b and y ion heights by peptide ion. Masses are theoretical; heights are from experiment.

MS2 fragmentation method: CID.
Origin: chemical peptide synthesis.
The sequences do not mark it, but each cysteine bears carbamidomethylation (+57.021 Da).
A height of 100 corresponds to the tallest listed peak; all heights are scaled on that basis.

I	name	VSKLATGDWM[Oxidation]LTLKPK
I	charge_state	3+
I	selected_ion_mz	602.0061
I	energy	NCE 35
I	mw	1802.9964
MZ	INTENSITY (%)	assignment
187.108	1.24	b2
243.176	1.55	y4^2
244.166	9.06	y2
250.166	0.64	b5^2
315.203	4.91	b3
329.200	1.43	b7^2
350.242	1.09	y6^2
372.261	6.28	y3
386.714	1.93	b8^2
423.760	4.09	y7^2
428.287	11.97	b4
479.753	2.18	b9^2
485.345	11.41	y4
499.324	10.61	b5
516.799	47.80	y8^2
553.271	6.59	b10^2
574.313	25.24	y9^2
586.392	44.95	y5
609.813	1.75	b11^2
653.347	21.74	y11^2
657.393	5.32	b7
660.337	3.81	b12^2
688.866	59.67	y12^2
699.476	20.73	y6
745.408	100.00	y13^2
772.420	21.68	b8
780.926	7.26	b14^2
809.455	40.62	y14^2
829.453	4.67	b15^2
846.512	6.48	y7
852.971	24.05	y15^2
958.499	3.89	b9
1032.591	9.64	y8
1105.535	2.56	b10
1147.618	0.18	y9
1204.639	0.63	y10
1218.619	0.40	b11
1319.666	0.59	b12
1376.724	0.29	y12
1432.750	2.82	b13
1560.845	0.07	b14

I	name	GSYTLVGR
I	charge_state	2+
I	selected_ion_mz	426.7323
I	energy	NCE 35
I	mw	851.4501
MZ	INTENSITY (%)	assignment
145.061	3.05	b2
175.119	3.47	y1
232.140	35.72	y2
273.174	0.17	y5^2
308.124	5.40	b3
331.209	100.00	y3
354.706	53.91	y6^2
398.222	2.03	y7^2
409.172	35.99	b4
444.293	45.48	y4
522.256	56.98	b5
545.341	46.97	y5
621.324	25.90	b6
678.346	2.60	b7
708.404	15.99	y6
795.436	0.03	y7

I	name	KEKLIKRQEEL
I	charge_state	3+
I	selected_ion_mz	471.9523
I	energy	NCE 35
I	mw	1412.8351
MZ	INTENSITY (%)	assignment
132.102	0.17	y1
250.166	0.41	b4^2
258.145	1.68	b2
261.145	1.26	y2
306.708	0.94	b5^2
370.755	3.91	b6^2
386.240	1.39	b3
390.187	1.14	y3
401.725	4.17	y6^2
448.806	6.06	b7^2
458.267	5.37	y7^2
499.324	1.09	b4
514.809	8.79	y8^2
518.246	1.08	y4
577.356	28.83	b9^2
578.856	43.95	y9^2
612.408	3.83	b5
641.878	64.31	b10^2
643.377	100.00	y10^2
674.347	7.06	y5
740.503	0.33	b6
802.442	3.67	y6
896.604	0.56	b7
915.526	1.64	y7
1028.610	0.68	y8
1156.705	0.11	y9

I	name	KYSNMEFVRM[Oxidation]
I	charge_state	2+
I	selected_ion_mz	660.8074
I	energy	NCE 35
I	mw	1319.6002
MZ	INTENSITY (%)	assignment
292.166	15.82	b2
322.154	16.85	y2
349.171	0.22	y5^2
377.165	0.42	b6^2
379.198	4.68	b3
414.691	0.63	y6^2
421.223	13.29	y3
493.241	3.70	b4
500.234	0.41	b8^2
515.228	1.36	y8^2
568.291	40.67	y4
578.284	39.01	b9^2
596.760	12.34	y9^2
624.281	8.52	b5
697.334	46.07	y5
753.324	16.13	b6
828.374	29.69	y6
900.392	9.56	b7
942.417	23.99	y7
999.460	20.19	b8
1029.449	100.00	y8
1155.562	4.98	b9
1192.513	82.71	y9

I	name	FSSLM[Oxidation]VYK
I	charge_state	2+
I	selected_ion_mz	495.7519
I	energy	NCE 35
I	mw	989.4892
MZ	INTENSITY (%)	assignment
147.113	1.85	y1
235.108	24.17	b2
310.176	8.81	y2
322.140	1.03	b3
335.186	0.06	y5^2
378.702	3.27	y6^2
409.245	5.51	y3
422.218	1.33	y7^2
435.224	0.92	b4
556.280	9.10	y4
582.259	1.58	b5
669.364	11.23	y5
681.328	4.39	b6
756.396	100.00	y6
843.428	22.38	y7
844.391	14.58	b7

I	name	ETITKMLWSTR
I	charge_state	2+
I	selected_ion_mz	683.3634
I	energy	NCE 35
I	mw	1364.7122
MZ	INTENSITY (%)	assignment
231.098	2.36	b2
276.167	4.36	y2
344.182	2.93	b3
352.686	0.51	b6^2
363.199	20.96	y3
397.205	0.75	y6^2
409.228	5.77	b7^2
445.229	7.77	b4
461.252	4.50	y7^2
502.268	2.24	b8^2
511.776	18.81	y8^2
545.784	2.46	b9^2
549.278	50.59	y4
568.318	28.22	y9^2
573.324	4.66	b5
596.308	2.98	b10^2
618.842	38.55	y10^2
662.362	51.81	y5
704.365	7.84	b6
793.403	100.00	y6
817.449	11.63	b7
921.497	32.25	y7
1003.528	7.85	b8
1022.545	42.19	y8
1090.560	2.23	b9
1135.629	6.23	y9
1191.608	2.67	b10
1236.677	1.49	y10

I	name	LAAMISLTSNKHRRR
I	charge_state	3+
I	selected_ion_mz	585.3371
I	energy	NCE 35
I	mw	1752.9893
MZ	INTENSITY (%)	assignment
175.119	2.71	y1
185.128	7.12	b2
244.164	0.37	y3^2
256.166	11.18	b3
312.694	2.93	y4^2
331.220	0.49	y2
376.741	0.65	y5^2
387.206	9.75	b4
433.763	2.18	y6^2
477.279	6.78	y7^2
487.321	0.84	y3
500.290	14.01	b5
527.802	13.42	y8^2
565.816	5.61	b11^2
587.322	0.04	b6
624.380	0.25	y4
627.861	75.93	y10^2
634.345	0.44	b12^2
684.403	48.83	y11^2
700.406	0.71	b7
712.396	1.15	b13^2
749.923	49.37	y12^2
752.475	0.71	y5
785.441	100.00	y13^2
790.446	12.76	b14^2
801.454	0.78	b8
820.960	23.58	y14^2
866.518	0.68	y6
888.486	0.04	b9
953.550	0.67	y7
1002.529	0.13	b10
1054.598	0.08	y8
1130.624	0.24	b11

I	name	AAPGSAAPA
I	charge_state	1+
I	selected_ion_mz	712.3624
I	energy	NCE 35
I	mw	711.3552
MZ	INTENSITY (%)	assignment
240.134	0.14	b3
258.145	0.32	y3
297.156	0.42	b4
329.182	0.12	y4
384.188	6.82	b5
416.214	0.14	y5
455.225	9.37	b6
473.235	0.13	y6
526.262	100.00	b7
570.288	61.67	y7
623.315	1.87	b8
641.325	0.21	y8